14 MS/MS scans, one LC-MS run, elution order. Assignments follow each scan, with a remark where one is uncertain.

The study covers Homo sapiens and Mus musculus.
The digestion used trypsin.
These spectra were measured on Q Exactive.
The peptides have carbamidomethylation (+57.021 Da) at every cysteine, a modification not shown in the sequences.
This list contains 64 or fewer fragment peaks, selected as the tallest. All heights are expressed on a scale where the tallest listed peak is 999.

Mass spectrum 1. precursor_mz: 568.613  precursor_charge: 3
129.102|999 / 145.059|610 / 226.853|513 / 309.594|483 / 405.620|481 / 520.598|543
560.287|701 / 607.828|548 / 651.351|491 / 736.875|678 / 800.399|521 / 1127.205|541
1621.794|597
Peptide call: SGSGNSGKGGNQLRCPK
Estimated probability: 90%
What each peak is:
y4: 560.287
y11^2+: 607.828
y12^2+: 651.351
y14^2+: 736.875
y15^3+: 520.598
b2: 145.059
y1-H2O: 129.102
y16-NH3^2+: 800.399

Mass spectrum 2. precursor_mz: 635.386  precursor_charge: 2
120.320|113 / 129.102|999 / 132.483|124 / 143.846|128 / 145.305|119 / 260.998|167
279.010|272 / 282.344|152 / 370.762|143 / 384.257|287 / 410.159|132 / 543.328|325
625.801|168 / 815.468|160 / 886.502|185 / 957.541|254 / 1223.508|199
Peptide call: ALKAAAAAQKQAK
Estimated probability: 90%
What each peak is:
y8: 815.468
y9: 886.502
y10: 957.541
y11^2+: 543.328
b4: 384.257
y1-H2O: 129.102

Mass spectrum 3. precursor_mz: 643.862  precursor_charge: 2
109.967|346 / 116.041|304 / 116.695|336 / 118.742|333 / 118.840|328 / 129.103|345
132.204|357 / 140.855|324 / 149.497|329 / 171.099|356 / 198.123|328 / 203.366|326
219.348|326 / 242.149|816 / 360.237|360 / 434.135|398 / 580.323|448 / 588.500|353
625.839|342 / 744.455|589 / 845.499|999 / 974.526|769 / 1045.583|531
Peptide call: GALAETGAGAKKGR
Estimated probability: 90%
What each peak is:
y3: 360.237
y8: 744.455
y9: 845.499
y10: 974.526
y11: 1045.583
b3: 242.149

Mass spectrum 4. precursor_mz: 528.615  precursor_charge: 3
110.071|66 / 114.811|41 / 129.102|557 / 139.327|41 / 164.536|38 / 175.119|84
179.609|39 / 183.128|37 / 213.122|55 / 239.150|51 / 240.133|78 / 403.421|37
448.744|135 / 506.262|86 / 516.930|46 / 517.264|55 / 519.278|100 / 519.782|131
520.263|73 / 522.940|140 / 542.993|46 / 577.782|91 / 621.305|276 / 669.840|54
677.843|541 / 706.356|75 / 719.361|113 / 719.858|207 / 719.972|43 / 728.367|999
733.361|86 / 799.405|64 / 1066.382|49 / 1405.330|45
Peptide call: KTLSEETRQHQAR
Estimated probability: 99%
What each peak is:
y1: 175.119
y7^2+: 448.744
y9^2+: 577.782
y10^2+: 621.305
y11^2+: 677.843
y12^2+: 728.367
b11^2+: 669.840
y12-H2O^2+: 719.361
y12-NH3^2+: 719.858
b2-NH3: 213.122
p-NH3^3+: 522.940
imm. H: 110.071

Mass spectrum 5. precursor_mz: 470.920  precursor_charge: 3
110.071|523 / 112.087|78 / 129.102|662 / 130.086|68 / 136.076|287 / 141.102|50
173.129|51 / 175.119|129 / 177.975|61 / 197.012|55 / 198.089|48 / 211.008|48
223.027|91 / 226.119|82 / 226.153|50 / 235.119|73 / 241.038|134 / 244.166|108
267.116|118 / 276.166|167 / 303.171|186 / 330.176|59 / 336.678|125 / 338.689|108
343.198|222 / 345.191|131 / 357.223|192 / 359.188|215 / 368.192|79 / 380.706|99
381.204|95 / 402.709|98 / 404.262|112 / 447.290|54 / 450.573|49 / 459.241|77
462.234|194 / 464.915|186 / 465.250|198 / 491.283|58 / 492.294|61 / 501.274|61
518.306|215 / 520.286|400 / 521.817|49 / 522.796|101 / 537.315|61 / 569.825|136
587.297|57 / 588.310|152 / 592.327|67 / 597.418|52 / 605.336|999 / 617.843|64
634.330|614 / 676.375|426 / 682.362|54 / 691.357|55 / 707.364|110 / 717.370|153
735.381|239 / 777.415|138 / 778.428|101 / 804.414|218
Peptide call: RLSYNTASNKTR
Estimated probability: 99%
What each peak is:
y1: 175.119
y2: 276.166
y3: 404.262
y4: 518.306
y5: 605.336
y5^2+: 303.171
y6: 676.375
y6^2+: 338.689
y7: 777.415
b3: 357.223
b4: 520.286
b5: 634.330
b6: 735.381
b6^2+: 368.192
y4-NH3: 501.274
y5-NH3: 588.310
y6-NH3^2+: 330.176
b6-H2O: 717.370
b6-H2O^2+: 359.188
a4: 492.294
p-H2O^3+: 464.915
p-NH3^3+: 465.250
imm. R-NH3: 112.087
imm. Y: 136.076

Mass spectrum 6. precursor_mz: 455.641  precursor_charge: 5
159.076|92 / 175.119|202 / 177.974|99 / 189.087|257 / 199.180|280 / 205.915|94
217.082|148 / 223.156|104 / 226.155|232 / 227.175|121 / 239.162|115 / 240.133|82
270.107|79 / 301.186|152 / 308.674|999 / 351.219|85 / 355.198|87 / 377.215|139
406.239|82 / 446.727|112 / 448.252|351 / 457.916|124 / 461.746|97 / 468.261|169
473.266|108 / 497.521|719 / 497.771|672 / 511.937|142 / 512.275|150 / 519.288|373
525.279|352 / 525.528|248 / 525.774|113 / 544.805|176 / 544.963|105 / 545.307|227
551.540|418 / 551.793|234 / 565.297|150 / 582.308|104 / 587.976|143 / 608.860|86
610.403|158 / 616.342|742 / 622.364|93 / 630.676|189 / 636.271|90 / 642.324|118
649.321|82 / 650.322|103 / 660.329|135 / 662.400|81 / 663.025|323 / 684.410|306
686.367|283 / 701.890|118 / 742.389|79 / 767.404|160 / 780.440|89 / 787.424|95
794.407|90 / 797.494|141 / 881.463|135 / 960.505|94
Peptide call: ASEPKEVMGEKKESKPAATTR
Estimated probability: 99%
What each peak is:
y1: 175.119
y3: 377.215
y4: 448.252
y5: 519.288
y6: 616.342
y6^2+: 308.674
y9: 960.505
y10^2+: 544.805
y11^2+: 608.860
y11^3+: 406.239
y13^2+: 701.890
y13^3+: 468.261
y14^2+: 767.404
y14^3+: 511.937
y15^3+: 544.963
y16^2+: 881.463
y16^3+: 587.976
y17^3+: 630.676
y18^3+: 663.025
b2: 159.076
b3-H2O: 270.107
b12-NH3^2+: 649.321
internal PAA: 240.133
internal EPK: 355.198
internal PKEVMG: 642.324
y14^3+ 13C: 512.275
y10^2+ 13C: 545.307

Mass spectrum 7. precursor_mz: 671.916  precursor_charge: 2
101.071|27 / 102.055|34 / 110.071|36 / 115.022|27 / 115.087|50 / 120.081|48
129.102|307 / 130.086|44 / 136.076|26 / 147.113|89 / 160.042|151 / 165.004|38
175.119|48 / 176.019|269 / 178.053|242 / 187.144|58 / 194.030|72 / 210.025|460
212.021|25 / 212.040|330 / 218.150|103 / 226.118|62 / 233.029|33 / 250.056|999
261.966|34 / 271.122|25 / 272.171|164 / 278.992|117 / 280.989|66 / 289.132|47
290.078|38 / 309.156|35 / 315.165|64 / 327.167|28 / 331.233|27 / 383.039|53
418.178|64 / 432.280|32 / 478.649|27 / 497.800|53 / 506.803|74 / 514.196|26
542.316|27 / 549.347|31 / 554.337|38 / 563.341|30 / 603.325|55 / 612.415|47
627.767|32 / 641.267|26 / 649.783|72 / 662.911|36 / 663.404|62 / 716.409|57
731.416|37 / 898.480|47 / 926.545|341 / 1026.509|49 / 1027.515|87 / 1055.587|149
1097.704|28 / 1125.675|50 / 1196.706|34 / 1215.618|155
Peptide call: RTLKIPAMTIAK
Estimated probability: 90%
What each peak is:
y1: 147.113
y2: 218.150
y3: 331.233
y4: 432.280
y7: 731.416
b5: 612.415
b9^2+: 506.803
b10: 1125.675
b10^2+: 563.341
b11: 1196.706
y1-H2O: 129.102
y1-NH3: 130.086
b9-H2O^2+: 497.800
b10-H2O^2+: 554.337
p-H2O^2+: 662.911
p-NH3^2+: 663.404

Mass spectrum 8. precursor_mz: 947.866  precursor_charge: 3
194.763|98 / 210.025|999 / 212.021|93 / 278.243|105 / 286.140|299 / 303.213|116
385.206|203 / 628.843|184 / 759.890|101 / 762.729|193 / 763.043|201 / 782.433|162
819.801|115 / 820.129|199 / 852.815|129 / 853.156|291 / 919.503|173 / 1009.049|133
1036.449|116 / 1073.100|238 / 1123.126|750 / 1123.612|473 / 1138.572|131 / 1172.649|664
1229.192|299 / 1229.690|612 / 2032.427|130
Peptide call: not identified

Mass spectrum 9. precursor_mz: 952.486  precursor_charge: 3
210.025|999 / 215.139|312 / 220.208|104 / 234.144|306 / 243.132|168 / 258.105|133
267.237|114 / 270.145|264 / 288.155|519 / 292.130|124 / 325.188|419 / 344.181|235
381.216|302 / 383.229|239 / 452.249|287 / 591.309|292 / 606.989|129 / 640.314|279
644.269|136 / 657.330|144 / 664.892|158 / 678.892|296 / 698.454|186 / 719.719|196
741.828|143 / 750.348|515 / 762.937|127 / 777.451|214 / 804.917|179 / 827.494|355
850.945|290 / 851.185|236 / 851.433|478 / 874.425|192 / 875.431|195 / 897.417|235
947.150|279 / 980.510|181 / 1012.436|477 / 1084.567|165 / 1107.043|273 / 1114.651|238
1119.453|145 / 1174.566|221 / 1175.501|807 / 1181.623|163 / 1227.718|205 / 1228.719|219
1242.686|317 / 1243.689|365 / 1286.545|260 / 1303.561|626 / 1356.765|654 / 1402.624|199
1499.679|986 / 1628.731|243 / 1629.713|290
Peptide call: SVTLESKKQLIEPVQYDEQGMAFSK
Estimated probability: 99%
What each peak is:
y2: 234.144
y3: 381.216
y4: 452.249
y6: 640.314
y8: 897.417
y9: 1012.436
y10: 1175.501
y11: 1303.561
y12: 1402.624
y13: 1499.679
y13^2+: 750.348
y14: 1628.731
b3: 288.155
b10: 1114.651
b11: 1227.718
b12: 1356.765
b12^2+: 678.892
y11-NH3: 1286.545
y13-NH3^2+: 741.828
b3-H2O: 270.145
b4-H2O: 383.229
internal TL: 215.139
internal LE: 243.132
internal QY: 292.130
internal PVQ: 325.188
internal TLE: 344.181
b11 13C: 1228.719

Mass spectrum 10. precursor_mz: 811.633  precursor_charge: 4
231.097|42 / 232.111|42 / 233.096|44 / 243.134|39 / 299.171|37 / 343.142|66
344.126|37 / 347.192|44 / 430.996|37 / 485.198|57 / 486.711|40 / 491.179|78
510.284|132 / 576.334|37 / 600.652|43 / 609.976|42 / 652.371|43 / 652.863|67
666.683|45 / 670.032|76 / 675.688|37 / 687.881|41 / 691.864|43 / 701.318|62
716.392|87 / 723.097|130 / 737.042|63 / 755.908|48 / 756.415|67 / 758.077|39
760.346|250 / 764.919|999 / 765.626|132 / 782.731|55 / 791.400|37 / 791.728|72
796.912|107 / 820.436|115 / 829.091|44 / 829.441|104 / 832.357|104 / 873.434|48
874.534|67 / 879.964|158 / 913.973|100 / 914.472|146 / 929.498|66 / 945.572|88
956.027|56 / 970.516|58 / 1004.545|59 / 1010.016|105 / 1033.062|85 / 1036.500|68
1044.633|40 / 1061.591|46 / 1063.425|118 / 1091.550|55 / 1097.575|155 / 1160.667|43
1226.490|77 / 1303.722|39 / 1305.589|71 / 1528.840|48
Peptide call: MTEEPLMCAYCVTEPGAGSDVAGIKTKAEK
Estimated probability: 99%
What each peak is:
y3: 347.192
y5: 576.334
y8: 874.534
y9: 945.572
y10: 1044.633
y13: 1303.722
y14^2+: 687.881
y15^2+: 716.392
y16: 1528.840
y16^2+: 764.919
y16^3+: 510.284
y17^2+: 829.441
y18^2+: 879.964
y19^2+: 929.498
b2: 233.096
b4: 491.179
b6: 701.318
b7: 832.357
b9: 1063.425
b10: 1226.490
y16-H2O^2+: 755.908
y17-H2O^2+: 820.436
b3-H2O: 344.126
internal TE: 231.097
internal PGAGSD: 485.198
y16-H2O^2+ 13C: 756.415
Probably co-isolated: ADFREPNAEVPRPIPHIGPDYIPTEEER [z=4] - y6 760.346, y7 873.434, y8 1036.500, y11 1305.589

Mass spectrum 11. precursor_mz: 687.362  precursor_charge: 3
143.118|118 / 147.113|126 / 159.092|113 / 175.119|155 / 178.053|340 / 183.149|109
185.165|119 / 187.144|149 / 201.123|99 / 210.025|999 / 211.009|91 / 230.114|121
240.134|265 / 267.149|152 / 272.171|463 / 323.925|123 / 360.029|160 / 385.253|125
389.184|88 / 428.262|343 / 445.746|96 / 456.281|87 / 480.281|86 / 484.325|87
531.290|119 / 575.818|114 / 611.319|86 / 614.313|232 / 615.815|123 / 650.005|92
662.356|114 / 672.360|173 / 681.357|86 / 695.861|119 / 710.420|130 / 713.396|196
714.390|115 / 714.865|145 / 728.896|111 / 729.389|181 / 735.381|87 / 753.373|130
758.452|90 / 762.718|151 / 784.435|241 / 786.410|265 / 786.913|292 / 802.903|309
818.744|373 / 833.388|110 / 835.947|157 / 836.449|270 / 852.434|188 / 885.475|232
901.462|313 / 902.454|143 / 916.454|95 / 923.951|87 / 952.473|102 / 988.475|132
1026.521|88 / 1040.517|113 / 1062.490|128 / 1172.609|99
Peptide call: LDKVVDSMDALDKVVQER
Estimated probability: 90%
Also possible: EKMVDILAGPDAYRDLPR picked at isotope +1 - 5%
More than one sequence is compatible with the scan.
What each peak is, assuming the first:
y1: 175.119
y4: 531.290
y6: 758.452
y12^2+: 695.861
y13^2+: 753.373
y14^2+: 802.903
y15^2+: 852.434
b4: 456.281
a2: 201.123
p-H2O^3+: 681.357
Probably co-isolated: KACGDSTLTQITAGLDPVGR [z=3] - y4 428.262, y7 713.396, y8 784.435, b8 833.388, y9 885.475, b10 1062.490

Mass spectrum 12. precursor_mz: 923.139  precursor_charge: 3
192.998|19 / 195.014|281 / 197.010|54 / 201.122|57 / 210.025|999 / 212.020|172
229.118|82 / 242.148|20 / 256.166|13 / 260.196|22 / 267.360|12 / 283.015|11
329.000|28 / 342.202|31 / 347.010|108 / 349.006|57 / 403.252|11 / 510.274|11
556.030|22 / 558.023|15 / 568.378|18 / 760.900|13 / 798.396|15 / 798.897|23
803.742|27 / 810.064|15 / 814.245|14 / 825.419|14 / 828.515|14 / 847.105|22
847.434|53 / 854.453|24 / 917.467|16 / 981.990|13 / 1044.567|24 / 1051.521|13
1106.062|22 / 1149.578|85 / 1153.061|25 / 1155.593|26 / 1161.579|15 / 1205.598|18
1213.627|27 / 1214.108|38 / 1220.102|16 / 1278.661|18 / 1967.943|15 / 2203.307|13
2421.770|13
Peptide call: DLLQSSYNKQRFDQPLEASTWLK
Estimated probability: 90%
What each peak is:
y2: 260.196
y9: 1044.567
y18^2+: 1106.062
y19^2+: 1149.578
y21^3+: 847.105
b2: 229.118
b3: 342.202
b13^2+: 798.396
b20^2+: 1161.579
y10-NH3: 1155.593
b20-NH3^2+: 1153.061
a2: 201.122
p-NH3^3+: 917.467
b13^2+ 13C: 798.897
y21^3+ 13C: 847.434

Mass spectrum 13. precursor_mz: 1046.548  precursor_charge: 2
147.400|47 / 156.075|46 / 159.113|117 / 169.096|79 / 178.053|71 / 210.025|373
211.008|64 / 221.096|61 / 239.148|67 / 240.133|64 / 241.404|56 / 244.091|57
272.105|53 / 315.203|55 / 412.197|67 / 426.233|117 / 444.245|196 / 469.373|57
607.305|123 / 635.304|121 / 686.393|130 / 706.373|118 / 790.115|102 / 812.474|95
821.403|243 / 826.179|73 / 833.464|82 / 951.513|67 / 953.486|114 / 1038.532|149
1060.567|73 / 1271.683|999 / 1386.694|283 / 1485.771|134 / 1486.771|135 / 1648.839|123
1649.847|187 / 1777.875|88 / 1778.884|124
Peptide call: SVKEYVDPNNIFGNRNLL
Estimated probability: 90%
What each peak is:
y6: 686.393
y7: 833.464
y11: 1271.683
y12: 1386.694
y13: 1485.771
y14: 1648.839
y15: 1777.875
y16^2+: 953.486
b3: 315.203
b4: 444.245
b5: 607.305
b6: 706.373
b7: 821.403
b2-H2O: 169.096
b4-H2O: 426.233
a2: 159.113
y13 13C: 1486.771
y14 13C: 1649.847
y15 13C: 1778.884

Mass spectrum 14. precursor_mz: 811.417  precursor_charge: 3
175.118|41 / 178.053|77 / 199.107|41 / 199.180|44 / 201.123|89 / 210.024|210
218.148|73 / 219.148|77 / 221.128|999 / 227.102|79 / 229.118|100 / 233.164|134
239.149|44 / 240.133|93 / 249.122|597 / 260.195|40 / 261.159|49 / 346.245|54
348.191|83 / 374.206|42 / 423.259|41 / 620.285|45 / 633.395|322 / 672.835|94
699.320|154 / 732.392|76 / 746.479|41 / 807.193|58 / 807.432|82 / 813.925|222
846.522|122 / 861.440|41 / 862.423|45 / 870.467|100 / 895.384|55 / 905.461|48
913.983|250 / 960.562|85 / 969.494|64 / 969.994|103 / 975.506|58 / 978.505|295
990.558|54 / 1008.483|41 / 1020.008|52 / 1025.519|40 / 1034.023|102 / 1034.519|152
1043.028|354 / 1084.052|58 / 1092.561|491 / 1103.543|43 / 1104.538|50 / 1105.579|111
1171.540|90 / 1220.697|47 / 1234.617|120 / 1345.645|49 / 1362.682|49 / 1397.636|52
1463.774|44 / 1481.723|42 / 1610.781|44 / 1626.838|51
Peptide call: TFVEESIYNEFLERTVEKAK
Estimated probability: 99%
What each peak is:
y2: 218.148
y3: 346.245
y10: 1220.697
y12: 1463.774
y12^2+: 732.392
y13: 1626.838
y13^2+: 813.925
y14^2+: 870.467
y15^2+: 913.983
y16^2+: 978.505
y17^2+: 1043.028
y18^2+: 1092.561
b2: 249.122
b3: 348.191
y2-NH3: 201.123
y16-H2O^2+: 969.494
y16-NH3^2+: 969.994
y17-H2O^2+: 1034.023
y17-NH3^2+: 1034.519
y18-NH3^2+: 1084.052
a2: 221.128
internal VE: 229.118
internal FL-CO: 233.164
internal FL: 261.159